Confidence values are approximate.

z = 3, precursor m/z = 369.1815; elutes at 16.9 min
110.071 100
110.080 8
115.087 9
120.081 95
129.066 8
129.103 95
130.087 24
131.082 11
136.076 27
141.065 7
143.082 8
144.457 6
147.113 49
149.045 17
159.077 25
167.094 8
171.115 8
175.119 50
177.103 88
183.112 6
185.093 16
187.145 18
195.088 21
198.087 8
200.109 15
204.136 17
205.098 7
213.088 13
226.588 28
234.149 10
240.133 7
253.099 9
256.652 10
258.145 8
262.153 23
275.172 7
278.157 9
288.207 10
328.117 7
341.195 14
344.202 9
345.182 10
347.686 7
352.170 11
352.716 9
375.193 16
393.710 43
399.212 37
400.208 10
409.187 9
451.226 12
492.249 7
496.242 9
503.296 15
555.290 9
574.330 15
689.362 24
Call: GFDPDAAKER (near certain)
Elemental formula: C47H72N14O17
Precursor error: +2.4 ppm
Matched intensity: 32%
Bond coverage: 6 of 9
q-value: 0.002
Source protein: Protein SUPPRESSOR OF QUENCHING 1, chloroplastic (SOQ1, Q8VZ10)
Explained peaks:
110.071 100 unknown
110.080 8 unknown
115.087 9 unknown
120.081 95 immonium F
129.066 8 unknown
129.103 95 unknown
130.087 24 unknown
131.082 11 unknown
136.076 27 unknown
141.065 7 unknown
143.082 8 unknown
144.457 6 unknown
147.113 49 unknown
149.045 17 unknown
159.077 25 unknown
167.094 8 unknown
171.115 8 unknown
175.119 50 y1
177.103 88 a2
183.112 6 unknown
185.093 16 unknown
187.145 18 unknown
195.088 21 unknown
198.087 8 unknown
200.109 15 unknown
204.136 17 unknown
205.098 7 b2
213.088 13 unknown
226.588 28 unknown
234.149 10 unknown
240.133 7 unknown
253.099 9 unknown
256.652 10 unknown
258.145 8 unknown
262.153 23 unknown
275.172 7 unknown
278.157 9 unknown
288.207 10 unknown
328.117 7 internal DPD
341.195 14 unknown
344.202 9 unknown
345.182 10 y6++
347.686 7 unknown
352.170 11 unknown
352.716 9 unknown
375.193 16 unknown
393.710 43 y7++
399.212 37 unknown
400.208 10 unknown
409.187 9 unknown
451.226 12 y8++
492.249 7 unknown
496.242 9 unknown
503.296 15 y4
555.290 9 unknown
574.330 15 y5
689.362 24 y6

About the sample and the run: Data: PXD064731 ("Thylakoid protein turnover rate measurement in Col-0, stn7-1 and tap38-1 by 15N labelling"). Sample from Arabidopsis thaliana. The sample: strain: Col-0; genotype: wild type; treatment: 15N metabolic labelling. Protein cleavage by trypsin. Fragment spectra were generated by HCD and measured on Orbitrap Exploris 240.